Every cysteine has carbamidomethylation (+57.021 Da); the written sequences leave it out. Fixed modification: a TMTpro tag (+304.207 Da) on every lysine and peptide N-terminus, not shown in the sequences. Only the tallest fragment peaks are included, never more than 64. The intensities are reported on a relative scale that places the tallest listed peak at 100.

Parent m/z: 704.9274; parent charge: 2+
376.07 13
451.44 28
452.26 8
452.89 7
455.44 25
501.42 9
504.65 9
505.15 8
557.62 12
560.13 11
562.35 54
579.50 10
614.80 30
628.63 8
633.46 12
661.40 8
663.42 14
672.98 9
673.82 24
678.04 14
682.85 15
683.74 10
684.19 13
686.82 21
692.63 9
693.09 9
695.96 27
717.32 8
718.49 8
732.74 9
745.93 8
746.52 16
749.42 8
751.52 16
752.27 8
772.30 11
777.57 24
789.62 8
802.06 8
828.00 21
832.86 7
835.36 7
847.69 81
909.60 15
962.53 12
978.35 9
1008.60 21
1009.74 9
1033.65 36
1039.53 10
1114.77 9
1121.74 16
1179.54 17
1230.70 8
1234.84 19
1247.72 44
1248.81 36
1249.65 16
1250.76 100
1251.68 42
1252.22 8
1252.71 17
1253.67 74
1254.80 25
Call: AADALYVLLR
Match confidence: very high, 99%
Modified residues: only the fixed ones
Error: -0.6 ppm
Explained intensity: 27%
Bonds covered: 9 of 9
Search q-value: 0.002
From protein: Retinal guanylyl cyclase 1 (Gucy2e, P52785)
Protein positions: 171-180
Protein's organism: Mus musculus
Measured neutral mass: 1407.840 Da
Stretches of unproven order: none
Peak assignments: 562.35 [b3]; 633.46 [b4]; 663.42 [y5]; 695.96 [parent-H2O 2+]; 746.52 [b5]; 847.69 [y7]; 909.60 [b6]; 962.53 [y8]; 1008.60 [b7]; 1009.74 [b7 iso1]; 1033.65 [y9]; 1121.74 [b8]; 1234.84 [b9]

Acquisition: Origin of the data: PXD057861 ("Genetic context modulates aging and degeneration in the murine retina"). Origin (species): Mus musculus. Conditions of this sample: material: retina; mixed conditions: nine mouse strains at 4, 12 and 18 months, both sexes, plus pooled carrier channel. Protein cleavage by trypsin. The fragmentation method was CID, and the measurements were made on Orbitrap Eclipse. MS2 resolution: low (0.5 m/z tolerance).